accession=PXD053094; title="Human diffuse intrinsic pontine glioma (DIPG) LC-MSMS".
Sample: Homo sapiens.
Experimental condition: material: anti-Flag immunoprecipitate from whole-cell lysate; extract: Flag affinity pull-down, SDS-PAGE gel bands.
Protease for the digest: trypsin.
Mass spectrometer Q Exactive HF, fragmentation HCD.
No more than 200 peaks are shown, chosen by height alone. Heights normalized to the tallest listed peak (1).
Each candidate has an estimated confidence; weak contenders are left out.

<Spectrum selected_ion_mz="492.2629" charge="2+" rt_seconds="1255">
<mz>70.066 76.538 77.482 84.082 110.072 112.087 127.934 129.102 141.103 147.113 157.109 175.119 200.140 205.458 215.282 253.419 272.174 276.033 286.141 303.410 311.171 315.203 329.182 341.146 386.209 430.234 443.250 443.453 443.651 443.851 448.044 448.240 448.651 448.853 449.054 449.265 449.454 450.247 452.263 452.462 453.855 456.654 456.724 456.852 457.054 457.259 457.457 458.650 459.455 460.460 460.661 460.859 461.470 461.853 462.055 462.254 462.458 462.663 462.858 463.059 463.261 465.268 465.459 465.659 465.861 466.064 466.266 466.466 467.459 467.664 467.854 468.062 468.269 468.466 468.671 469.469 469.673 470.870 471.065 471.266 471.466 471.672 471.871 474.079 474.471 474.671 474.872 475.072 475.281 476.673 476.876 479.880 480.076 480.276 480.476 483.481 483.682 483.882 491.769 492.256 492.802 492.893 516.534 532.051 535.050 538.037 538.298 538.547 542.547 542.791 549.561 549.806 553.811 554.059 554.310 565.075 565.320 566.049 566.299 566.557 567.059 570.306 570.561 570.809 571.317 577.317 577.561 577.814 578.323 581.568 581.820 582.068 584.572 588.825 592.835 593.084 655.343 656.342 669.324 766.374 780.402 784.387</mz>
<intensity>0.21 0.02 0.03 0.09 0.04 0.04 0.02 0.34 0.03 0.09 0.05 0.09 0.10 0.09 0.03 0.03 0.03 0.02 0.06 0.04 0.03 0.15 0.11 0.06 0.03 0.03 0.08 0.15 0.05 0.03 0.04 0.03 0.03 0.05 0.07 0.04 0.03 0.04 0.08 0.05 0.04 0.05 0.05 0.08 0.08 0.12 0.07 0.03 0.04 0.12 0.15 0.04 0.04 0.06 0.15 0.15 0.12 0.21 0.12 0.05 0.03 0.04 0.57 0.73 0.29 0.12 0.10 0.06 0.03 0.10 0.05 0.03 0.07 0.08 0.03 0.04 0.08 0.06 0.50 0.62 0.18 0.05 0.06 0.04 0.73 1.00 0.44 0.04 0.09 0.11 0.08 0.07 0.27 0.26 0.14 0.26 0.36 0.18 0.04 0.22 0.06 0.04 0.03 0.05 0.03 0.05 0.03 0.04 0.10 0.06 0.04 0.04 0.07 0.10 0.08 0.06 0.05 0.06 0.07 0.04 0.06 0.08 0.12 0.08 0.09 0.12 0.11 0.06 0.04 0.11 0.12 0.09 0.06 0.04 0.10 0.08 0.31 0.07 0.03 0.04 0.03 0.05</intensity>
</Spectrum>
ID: AKEPGADPAK (probable)
Calculated monoisotopic mass: 982.5084 Da | Error: +2.9 ppm | Intensity explained: 11% | Bonds covered: 6 of 9 | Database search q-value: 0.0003 | Organism: Homo sapiens | Stretches of unproven order: A1-K2, P4-A6
Ion assignments:
y_1-18	129.102
y_7	655.343
imm P	70.066
y_3	315.203
b_3	329.182
b_2	200.140
y_1	147.113
imm K-17	84.082
y_7+i	656.342
y_8	784.387
b_8	766.374
b_7	669.324
y_4	430.234
b_3-18	311.171